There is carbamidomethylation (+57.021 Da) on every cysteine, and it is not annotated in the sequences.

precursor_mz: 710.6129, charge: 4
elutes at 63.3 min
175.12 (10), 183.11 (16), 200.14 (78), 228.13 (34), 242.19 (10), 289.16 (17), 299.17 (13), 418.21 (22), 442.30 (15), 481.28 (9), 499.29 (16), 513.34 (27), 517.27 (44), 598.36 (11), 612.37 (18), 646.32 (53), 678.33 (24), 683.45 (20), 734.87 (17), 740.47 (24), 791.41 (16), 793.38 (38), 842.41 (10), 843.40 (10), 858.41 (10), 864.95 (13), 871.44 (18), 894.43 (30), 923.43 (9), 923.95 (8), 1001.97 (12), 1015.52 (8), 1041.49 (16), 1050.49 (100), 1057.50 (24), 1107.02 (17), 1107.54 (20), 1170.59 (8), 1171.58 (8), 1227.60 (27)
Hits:
#1 NLASLKIPSAEMNDKGLYTFEVENR: 99%
Modified residues: none; Calculated monoisotopic mass: 2838.4222 Da; Intensity explained: 74%; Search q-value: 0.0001; Organism: Mus musculus; Measured neutral mass: 2838.422 Da; Residues the ladder does not order: N1-L2, S4-L5, S9-E11, M12-K15
Fragment annotation: 175.12 y1 +R; 289.16 y2 +N; 418.21 y3 +E; 517.27 y4 +V; 646.32 y5 +E; 793.38 y6 +F; 894.43 y7 +T; 1057.50 y8 +Y; 1170.59 y9 +L; 1227.60 y10 +G; 858.41 y14^2; 1001.97 y17^2 +SAE; 1050.49 y18^2 +P; 1107.02 y19^2 +I; 871.44 y23^3; 228.13 b2 +NL; 299.17 b3 +A; 499.29 b5 +SL; 740.47 b7 +KI; 1041.49 y18-H2O^2; 481.28 b5-H2O; 1015.52 b19-NH3^2; 200.14 a2; 242.19 int(LK); 442.30 int(SLKI)

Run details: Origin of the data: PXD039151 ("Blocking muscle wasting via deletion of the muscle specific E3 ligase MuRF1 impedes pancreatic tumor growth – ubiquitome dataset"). The biological source of the sample is Mus musculus. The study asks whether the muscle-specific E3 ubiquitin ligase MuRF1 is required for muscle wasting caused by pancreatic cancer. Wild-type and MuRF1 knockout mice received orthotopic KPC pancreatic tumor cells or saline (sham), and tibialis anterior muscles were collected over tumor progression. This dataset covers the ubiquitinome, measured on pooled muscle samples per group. Sample details: material: tibialis anterior muscle (pooled); extract: diGly (K-ε-GG) ubiquitin remnant peptide enrichment. Protease: trypsin. MS instrument: Orbitrap Fusion Lumos | fragmentation: HCD.